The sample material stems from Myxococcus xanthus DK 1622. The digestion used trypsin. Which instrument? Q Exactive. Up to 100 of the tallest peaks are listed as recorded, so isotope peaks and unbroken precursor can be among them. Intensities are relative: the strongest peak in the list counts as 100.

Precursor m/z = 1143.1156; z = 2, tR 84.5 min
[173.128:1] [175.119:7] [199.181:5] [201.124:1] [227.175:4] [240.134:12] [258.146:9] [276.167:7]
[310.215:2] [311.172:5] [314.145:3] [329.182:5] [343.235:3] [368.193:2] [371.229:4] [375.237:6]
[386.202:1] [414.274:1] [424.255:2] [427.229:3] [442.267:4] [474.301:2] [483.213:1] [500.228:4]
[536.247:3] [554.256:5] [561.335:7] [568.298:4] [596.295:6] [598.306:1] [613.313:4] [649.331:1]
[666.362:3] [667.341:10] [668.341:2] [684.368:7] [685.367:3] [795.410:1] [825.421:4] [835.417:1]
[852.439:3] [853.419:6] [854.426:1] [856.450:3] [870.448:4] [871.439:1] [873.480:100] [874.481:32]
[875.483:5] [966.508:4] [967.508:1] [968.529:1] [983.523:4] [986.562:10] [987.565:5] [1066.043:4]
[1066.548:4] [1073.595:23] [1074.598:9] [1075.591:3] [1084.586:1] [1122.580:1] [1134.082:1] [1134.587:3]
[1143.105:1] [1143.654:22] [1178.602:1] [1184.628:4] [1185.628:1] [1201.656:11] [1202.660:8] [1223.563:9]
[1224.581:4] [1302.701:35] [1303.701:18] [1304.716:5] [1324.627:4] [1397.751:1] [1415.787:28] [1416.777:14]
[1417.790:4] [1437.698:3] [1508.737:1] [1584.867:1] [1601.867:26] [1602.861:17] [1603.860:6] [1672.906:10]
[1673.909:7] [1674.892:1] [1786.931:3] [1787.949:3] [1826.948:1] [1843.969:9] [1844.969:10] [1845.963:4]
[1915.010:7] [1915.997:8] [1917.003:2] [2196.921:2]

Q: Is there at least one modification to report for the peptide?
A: No, none to report.

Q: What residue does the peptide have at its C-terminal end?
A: Arginine (R).

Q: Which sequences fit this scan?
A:
1) GSIIAGNAWLTQSIPSQSVVTR [almost certain, 99%]

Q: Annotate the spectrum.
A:
| m/z | ion |
|---|---|
| 173.128 | internal SI-CO |
| 175.119 | y(1) |
| 199.181 | internal II-CO |
| 201.124 | internal SI |
| 227.175 | internal II |
| 240.134 | b(3)-H2O |
| 258.146 | b(3) |
| 276.167 | y(2) |
| 311.172 | internal QSI-H2O |
| 314.145 | internal AGNA |
| 329.182 | internal QSI |
| 343.235 | a(4) |
| 371.229 | b(4) |
| 375.237 | y(3) |
| 414.274 | a(5) |
| 424.255 | b(5)-H2O |
| 442.267 | b(5) |
| 474.301 | y(4) |
| 561.335 | y(5) |
| 666.362 | b(8)-H2O |
| 667.341 | b(8)-NH3 |
| 668.341 | b(8)-NH3 M+1 |
| 684.368 | b(8) |
| 685.367 | b(8) M+1 |
| 852.439 | b(9)-H2O |
| 853.419 | b(9)-NH3 |
| 854.426 | b(9)-NH3 M+1 |
| 856.450 | y(8)-NH3 |
| 870.448 | b(9) |
| 873.480 | y(8) |
| 874.481 | y(8) M+1 |
| 875.483 | y(8) M+2 |
| 966.508 | b(10)-NH3 |
| 967.508 | b(10)-NH3 M+1 |
| 983.523 | b(10) |
| 986.562 | y(9) |
| 987.565 | y(9) M+1 |
| 1073.595 | y(10) |
| 1074.598 | y(10) M+1 |
| 1084.586 | b(11) |
| 1184.628 | y(11)-NH3 |
| 1185.628 | y(11)-NH3 M+1 |
| 1201.656 | y(11) |
| 1202.660 | y(11) M+1 |
| 1302.701 | y(12) |
| 1303.701 | y(12) M+1 |
| 1415.787 | y(13) |
| 1601.867 | y(14) |
| 1602.861 | y(14) M+1 |
| 1603.860 | y(14) M+2 |
| 1672.906 | y(15) |
| 1673.909 | y(15) M+1 |
| 1786.931 | y(16) |
| 1787.949 | y(16) M+1 |
| 1826.948 | y(17)-NH3 |
| 1843.969 | y(17) |
| 1844.969 | y(17) M+1 |
| 1845.963 | y(17) M+2 |
| 1915.010 | y(18) |

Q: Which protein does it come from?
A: Serine O-acetyltransferase (MXAN_1572, Q1DBZ9), residues 240 to 261.

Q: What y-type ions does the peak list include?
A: y1, y2, y3, y4, y5, y8, y9, y10, y11, y12, y13, y14, y15, y16, y17 and y18.

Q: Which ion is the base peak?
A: The peak at m/z 873.480 is y(8): the last 8 residues (PSQSVVTR), charge 1+.